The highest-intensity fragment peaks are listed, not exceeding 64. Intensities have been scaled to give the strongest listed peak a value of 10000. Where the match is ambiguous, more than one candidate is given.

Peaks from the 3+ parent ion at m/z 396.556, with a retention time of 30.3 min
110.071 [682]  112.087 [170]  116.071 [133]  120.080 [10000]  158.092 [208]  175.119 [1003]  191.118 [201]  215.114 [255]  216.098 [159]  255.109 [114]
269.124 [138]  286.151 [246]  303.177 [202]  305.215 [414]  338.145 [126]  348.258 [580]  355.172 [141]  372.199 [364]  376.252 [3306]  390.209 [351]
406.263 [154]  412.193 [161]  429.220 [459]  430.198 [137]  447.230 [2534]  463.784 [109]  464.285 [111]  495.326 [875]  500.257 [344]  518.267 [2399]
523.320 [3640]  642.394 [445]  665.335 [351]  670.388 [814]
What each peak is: y1 175.119, y2 303.177, y3 390.209, y4 447.230, y5 518.267, y6 665.335, b1 376.252, b2 523.320, b3 670.388, y1-NH3 158.092, y2-NH3 286.151, y3-H2O 372.199, y4-H2O 429.220, y4-H2O(2+) 215.114, y5-H2O 500.257, a1 348.258, a2 495.326, a3 642.394, internal SQ 216.098, imm(R-NH3) 112.087, imm(F) 120.080, tag ion 305.215
Suggested sequence: (+304.21)-AFFAGSQR (near certain, 99%)
Mods: a TMTpro tag on the N-terminus
Calculated monoisotopic mass: 1186.6419 Da
Share of listed intensity explained: 93%
Bonds covered: 7 of 7
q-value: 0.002
Protein's organism: Homo sapiens
Observed mass: 1186.646 Da

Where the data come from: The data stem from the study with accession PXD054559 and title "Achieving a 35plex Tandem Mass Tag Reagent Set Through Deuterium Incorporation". organism=Homo sapiens. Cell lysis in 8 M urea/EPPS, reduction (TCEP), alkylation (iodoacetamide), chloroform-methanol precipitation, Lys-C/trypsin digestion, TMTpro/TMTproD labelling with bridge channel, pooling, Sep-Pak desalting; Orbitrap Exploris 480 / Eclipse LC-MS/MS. Sample conditions: material: cells. Enzyme used for proteolysis: trypsin. Acquired with HCD fragmentation.